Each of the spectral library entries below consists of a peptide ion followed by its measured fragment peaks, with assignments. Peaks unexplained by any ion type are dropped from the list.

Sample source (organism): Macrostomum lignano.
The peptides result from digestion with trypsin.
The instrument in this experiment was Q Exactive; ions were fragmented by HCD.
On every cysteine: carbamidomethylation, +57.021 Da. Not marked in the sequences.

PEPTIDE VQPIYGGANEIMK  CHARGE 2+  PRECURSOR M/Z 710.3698
101.072 12 imm. Q
102.056 23 imm. E
129.103 36 y1-H2O
130.087 21 y1-NH3
136.076 52 imm. Y
147.113 32 y1
200.140 10 a2
211.108 40 b2-NH3
228.135 72 b2
278.153 14 y2
374.207 13 y3-NH3
391.238 8 y3
596.804 8 y11++
634.322 10 y5
762.380 13 y7
802.375 21 y8-NH3
819.405 46 y8
982.468 100 y9
1095.553 13 y10
1192.604 62 y11
How sure: 0.99

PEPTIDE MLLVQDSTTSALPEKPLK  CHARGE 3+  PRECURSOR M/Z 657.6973
101.071 17 imm. Q
104.053 21 imm. M
129.103 27 y1-H2O
130.086 12 y1-NH3
147.113 18 y1
217.137 100 a2
245.132 67 b2
343.162 7 internal-VQD
355.198 28 internal-PEK
357.250 34 y3
358.216 23 b3
485.344 11 y4
711.441 67 y6
748.901 9 y14-H2O++
757.906 10 y14++
824.523 12 y7
895.561 10 y8
982.591 12 y9
1083.642 9 y10
1386.749 8 y13
How sure: 0.99

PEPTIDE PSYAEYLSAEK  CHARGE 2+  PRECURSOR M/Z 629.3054
102.056 18 imm. E
129.103 43 y1-H2O
130.086 16 y1-NH3
136.076 100 imm. Y
147.113 33 y1
157.097 90 a2
167.082 32 b2-H2O
185.092 78 b2
201.087 19 internal-AE
207.113 10 internal-YA-CO
235.108 11 internal-YA
258.145 18 y2-H2O
276.156 16 y2
277.155 5 internal-YL
293.112 7 internal-EY
330.145 31 b3-H2O
347.193 22 y3
348.155 21 b3
364.150 27 internal-YAE
419.192 11 b4
434.225 55 y4
451.182 5 internal-SYAE
547.309 24 y5
548.234 11 b5
710.374 25 y6
839.417 29 y7
910.455 40 y8
1073.514 33 y9
1160.548 44 y10
How sure: 0.99